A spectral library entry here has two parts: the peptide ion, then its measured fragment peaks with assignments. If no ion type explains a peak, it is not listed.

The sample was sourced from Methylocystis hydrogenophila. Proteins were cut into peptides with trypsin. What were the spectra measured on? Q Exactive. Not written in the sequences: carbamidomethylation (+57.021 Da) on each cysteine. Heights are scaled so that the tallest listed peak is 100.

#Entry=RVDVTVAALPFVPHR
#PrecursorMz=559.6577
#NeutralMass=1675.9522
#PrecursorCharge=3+
m/z | Intensität | Zuordnung
752.420 | 100.0 | y6+
812.462 | 63.8 | b8+
409.231 | 29.0 | y3+
741.426 | 27.3 | b7+
376.714 | 21.9 | y6++
670.388 | 21.2 | b6+
925.547 | 20.4 | b9+
371.216 | 17.2 | b7++
655.368 | 16.3 | y5+
245.129 | 15.6 | internal-PF
897.554 | 12.7 | a9+
175.119 | 11.8 | y1+
508.300 | 11.5 | y4+
217.134 | 11.2 | internal-PF-CO
784.468 | 10.8 | a8+
326.692 | 10.3 | b6-H2O++
571.319 | 8.9 | b5+
120.081 | 8.7 | b2-NH3++
392.204 | 7.0 | y3-NH3+
211.144 | 6.8 | internal-LP
553.309 | 6.4 | b5-H2O+
183.149 | 6.3 | internal-LP-CO
344.197 | 6.2 | internal-PFV
335.698 | 6.0 | b6++
865.503 | 4.7 | y7+
201.124 | 3.6 | internal-VT
936.545 | 3.4 | y8+
735.396 | 3.2 | y6-NH3+
406.736 | 2.7 | b8++
P(correct): 99%

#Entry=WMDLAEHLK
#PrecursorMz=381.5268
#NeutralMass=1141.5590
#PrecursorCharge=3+
m/z | Intensität | Zuordnung
86.097 | 100.0 | Imm-L/I
159.092 | 81.7 | Imm-W
110.072 | 61.0 | Imm-H
104.053 | 44.1 | Imm-M
597.335 | 39.5 | y5+
129.102 | 29.5 | y1-H2O+
84.081 | 28.9 | Imm-K-NH3
825.445 | 26.9 | y7+
147.113 | 24.9 | y1+
247.075 | 20.9 | internal-MD
710.421 | 20.8 | y6+
526.300 | 20.5 | y4+
397.256 | 18.9 | y3+
375.851 | 18.7 | precursor-NH3+++
130.086 | 16.0 | y1-NH3+
338.146 | 15.2 | internal-AEH
260.197 | 14.8 | y2+
251.150 | 13.8 | internal-HL
267.109 | 12.0 | internal-EH
451.230 | 10.8 | internal-LAEH
102.055 | 10.4 | Imm-E
219.080 | 8.9 | internal-MD-CO
249.097 | 7.8 | internal-EH-H2O
84.045 | 7.7 | Imm-E-H2O
P(correct): 99%

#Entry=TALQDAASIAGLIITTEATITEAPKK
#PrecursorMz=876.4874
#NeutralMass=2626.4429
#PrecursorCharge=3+
m/z | Intensität | Zuordnung
1289.695 | 100.0 | y12+
1402.781 | 80.8 | y13+
1188.649 | 48.6 | y11+
1515.865 | 48.2 | y14+
958.557 | 35.7 | y9+
242.150 | 35.3 | internal-LQ
372.261 | 30.2 | y3+
1087.601 | 28.6 | y10+
887.519 | 27.8 | y8+
1685.958 | 25.6 | y16+
673.390 | 24.6 | y6+
286.176 | 23.8 | b3+
443.299 | 21.1 | y4+
357.176 | 17.4 | internal-LQD
1107.619 | 17.1 | y22++
999.503 | 16.8 | b11+
1756.999 | 16.7 | y17+
879.001 | 14.5 | y17++
1014.588 | 13.8 | y20++
979.061 | 13.5 | y19++
786.474 | 13.0 | y7+
244.093 | 12.7 | internal-QD
981.496 | 11.8 | b11-H2O+
355.233 | 11.7 | y3-NH3+
226.155 | 10.3 | internal-PK
572.336 | 10.1 | y5+
529.259 | 9.7 | b5+
853.441 | 9.7 | b9-H2O+
428.215 | 9.7 | internal-ALQD
315.131 | 9.5 | internal-QDA
1112.589 | 9.4 | b12+
P(correct): 99%

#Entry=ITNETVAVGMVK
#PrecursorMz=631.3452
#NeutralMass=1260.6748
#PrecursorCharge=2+
m/z | Intensität | Zuordnung
187.144 | 100.0 | a2+
1047.550 | 91.7 | y10+
804.464 | 84.0 | y8+
604.349 | 69.3 | y6+
215.139 | 60.5 | b2+
434.244 | 58.0 | y4+
703.417 | 56.6 | y7+
933.508 | 45.2 | y9+
147.113 | 45.0 | y1+
1148.599 | 43.0 | y11+
129.103 | 42.1 | y1-H2O+
216.098 | 36.6 | internal-TN
244.093 | 34.3 | internal-NE
533.311 | 32.1 | y5+
345.140 | 25.1 | internal-TNE
130.087 | 20.8 | y1-NH3+
197.129 | 19.8 | b2-H2O+
246.181 | 17.7 | y2+
87.056 | 16.0 | Imm-N
102.055 | 15.2 | Imm-E
P(correct): 99%